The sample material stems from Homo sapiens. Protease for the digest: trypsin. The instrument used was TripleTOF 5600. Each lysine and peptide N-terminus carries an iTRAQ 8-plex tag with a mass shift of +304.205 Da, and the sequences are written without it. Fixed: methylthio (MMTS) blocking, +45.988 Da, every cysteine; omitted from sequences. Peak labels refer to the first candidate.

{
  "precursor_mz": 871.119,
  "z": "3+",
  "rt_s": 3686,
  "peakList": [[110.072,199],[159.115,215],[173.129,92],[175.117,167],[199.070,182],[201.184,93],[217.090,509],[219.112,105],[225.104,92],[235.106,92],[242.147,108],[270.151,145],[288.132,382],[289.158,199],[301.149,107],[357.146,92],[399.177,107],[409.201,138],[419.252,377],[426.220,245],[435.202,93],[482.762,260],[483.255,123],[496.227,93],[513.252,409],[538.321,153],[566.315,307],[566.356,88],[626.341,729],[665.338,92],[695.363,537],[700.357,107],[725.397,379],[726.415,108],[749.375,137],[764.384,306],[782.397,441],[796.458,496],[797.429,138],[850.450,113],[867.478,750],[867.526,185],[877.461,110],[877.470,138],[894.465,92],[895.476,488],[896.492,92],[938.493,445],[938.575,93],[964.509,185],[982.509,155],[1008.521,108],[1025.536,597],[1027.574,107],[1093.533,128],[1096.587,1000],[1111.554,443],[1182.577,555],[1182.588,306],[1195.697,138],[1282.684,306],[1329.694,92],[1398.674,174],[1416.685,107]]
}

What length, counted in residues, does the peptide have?
22 residues.

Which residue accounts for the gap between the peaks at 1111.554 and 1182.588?
The spacing of 71.034 matches alanine (A), whose residue mass is 71.037.

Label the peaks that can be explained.
* 175.117 = y1
* 289.158 = y2
* 426.220 = y3
* 513.252 = y4
* 626.341 = y5
* 725.397 = y6
* 867.478 = y8
* 1025.536 = y10
* 1096.587 = y11
* 1282.684 = y13
* 419.252 = b1
* 566.315 = b2
* 695.363 = b3
* 782.397 = b4
* 895.476 = b5
* 982.509 = b6
* 1111.554 = b7
* 1182.588 = b8
* 1416.685 = b10
* 409.201 = y3-NH3
* 496.227 = y4-NH3
* 850.450 = y8-NH3
* 1008.521 = y10-NH3
* 764.384 = b4-H2O
* 877.470 = b5-H2O
* 964.509 = b6-H2O
* 1093.533 = b7-H2O
* 1398.674 = b10-H2O
* 538.321 = a2
* 219.112 = AF internal
* 235.106 = FS internal
* 242.147 = AAV internal
* 301.149 = ASAA internal
* 110.072 = imm H

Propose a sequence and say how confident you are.
- NFESLSEAFSVASAAAVLSHNR: secure

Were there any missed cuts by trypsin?
No.

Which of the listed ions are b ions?
b1, b2, b3, b4, b5, b6, b7, b8 and b10.

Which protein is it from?
Dolichyl-diphosphooligosaccharide--protein glycosyltransferase subunit 2 (RPN2, P04844), residues 245 to 266.